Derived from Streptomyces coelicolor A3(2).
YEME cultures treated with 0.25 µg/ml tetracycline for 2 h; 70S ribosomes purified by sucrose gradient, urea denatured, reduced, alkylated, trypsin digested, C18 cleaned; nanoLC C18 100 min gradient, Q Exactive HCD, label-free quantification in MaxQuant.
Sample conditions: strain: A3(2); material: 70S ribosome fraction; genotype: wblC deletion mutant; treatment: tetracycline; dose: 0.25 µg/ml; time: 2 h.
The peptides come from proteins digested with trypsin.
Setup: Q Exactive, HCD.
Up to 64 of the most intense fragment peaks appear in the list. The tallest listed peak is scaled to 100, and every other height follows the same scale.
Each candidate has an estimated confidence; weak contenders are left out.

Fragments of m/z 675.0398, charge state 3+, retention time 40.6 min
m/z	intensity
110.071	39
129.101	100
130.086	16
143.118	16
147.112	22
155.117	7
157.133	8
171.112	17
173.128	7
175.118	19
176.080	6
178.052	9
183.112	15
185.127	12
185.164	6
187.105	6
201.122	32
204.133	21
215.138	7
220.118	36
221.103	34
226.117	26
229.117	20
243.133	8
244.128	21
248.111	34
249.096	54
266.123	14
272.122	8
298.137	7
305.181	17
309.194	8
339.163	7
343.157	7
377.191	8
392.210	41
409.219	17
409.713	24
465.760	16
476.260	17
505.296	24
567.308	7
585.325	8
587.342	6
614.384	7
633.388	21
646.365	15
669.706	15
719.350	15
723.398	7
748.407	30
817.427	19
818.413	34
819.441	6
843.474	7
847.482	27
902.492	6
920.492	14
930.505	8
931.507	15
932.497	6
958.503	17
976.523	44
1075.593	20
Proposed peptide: QHKVAVGDIVEVDKISTGK
Confidence: very high, 99%
Alternatives: none close
Mods: none | Formula: C88H151N25O29 | Precursor mass error: -6.6 ppm | Matched intensity: 71% | Bonds covered: 11 of 18 | From protein: Large ribosomal subunit protein bL21 (rplU, Q9L1I0) | Neutral mass: 2022.098 Da | Order not fixed by the main ion series: Q1-H2, K3-I9
Identified fragments: imm. H 110.07; y1-H2O 129.10; y1-NH3 130.09; int. VA-CO 143.12; y1 147.11; int. VA 171.11; int. IS-CO 173.13; int. IS-H2O 183.11; y2-NH3 187.11; int. IS 201.12; y2 204.13; int. DI 229.12; int. DK 244.13; b2-H2O 248.11; b2-NH3 249.10; b2 266.12; int. VGD 272.12; y3 305.18; int. AVGD 343.16; b3-NH3 377.19; y4 392.21; b8-H2O^2+ 409.22; b8-NH3^2+ 409.71; b9-H2O^2+ 465.76; b4-NH3 476.26; y5 505.30; y6 633.39; b6-NH3 646.37; y7 748.41; b8-H2O 817.43; b8-NH3 818.41; y8 847.48; b9-H2O 930.51; y9 976.52; y10 1075.59